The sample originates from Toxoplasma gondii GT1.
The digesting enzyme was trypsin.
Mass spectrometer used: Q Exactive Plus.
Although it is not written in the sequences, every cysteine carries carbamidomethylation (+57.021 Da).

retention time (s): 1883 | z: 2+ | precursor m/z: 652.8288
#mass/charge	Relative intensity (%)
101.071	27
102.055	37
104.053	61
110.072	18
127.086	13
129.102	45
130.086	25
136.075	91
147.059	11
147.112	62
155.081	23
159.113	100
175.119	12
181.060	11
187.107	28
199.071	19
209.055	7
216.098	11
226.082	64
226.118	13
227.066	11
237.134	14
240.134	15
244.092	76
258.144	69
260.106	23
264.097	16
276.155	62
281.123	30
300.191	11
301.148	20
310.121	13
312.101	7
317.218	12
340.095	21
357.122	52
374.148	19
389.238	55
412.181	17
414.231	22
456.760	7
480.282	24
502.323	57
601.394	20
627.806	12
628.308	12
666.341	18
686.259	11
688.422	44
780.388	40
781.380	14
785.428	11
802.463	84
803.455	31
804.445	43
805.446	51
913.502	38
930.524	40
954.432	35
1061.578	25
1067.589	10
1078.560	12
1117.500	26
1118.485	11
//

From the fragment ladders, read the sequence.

Precursor record: m/z 652.8288 | charge 2+ | neutral mass 1303.643 Da.

y ladder as read from the C-terminus, with water plus a proton (19.018) as the base:
y1 147.112: +128.094 = K
y2 276.155: +129.043 = E
y3 389.238: +113.083 = L/I
y4 502.323: +113.085 = L/I
y5 601.394: +99.071 = V
y6 688.422: +87.028 = S
y7 802.463: +114.041 = N
y8 930.524: +128.061 = Q
From: last y ion; to: whole peptide (MH+); difference: 374.13 = a gap that this step does not resolve

Sequence with mass gaps: (374.13 Da)QNSVLLEK. L stands for leucine or isoleucine, which have the same mass.

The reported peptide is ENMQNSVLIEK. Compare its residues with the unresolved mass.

374.13 Da is ENM, whose residues add up to 374.126.
The peptide's calculated mass is 1303.644 Da.

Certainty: high
Fragment assignments:
- SV-CO internal, 159.113
- y7, 802.463
- b2, 244.092
- y2-H2O, 258.144
- b2-H2O, 226.082
- y2, 276.155
- y1, 147.112
- Imm-M, 104.053
- y4, 502.323
- y3, 389.238
- b3-H2O, 357.122
- y1-H2O, 129.102
- y6, 688.422
- y8, 930.524
- y8-NH3, 913.502
- a1, 102.055
- SV internal, 187.107
- Imm-Q, 101.071
- y1-NH3, 130.086
- MQ internal, 260.106
- NSVL internal, 414.231
- NSV internal, 301.148
- y5, 601.394
- NMQ internal, 374.148
- b2-NH3, 227.066
- a2, 216.098
- b6-H2O, 686.259
- SVL internal, 300.191
- y8-H2O²⁺, 456.760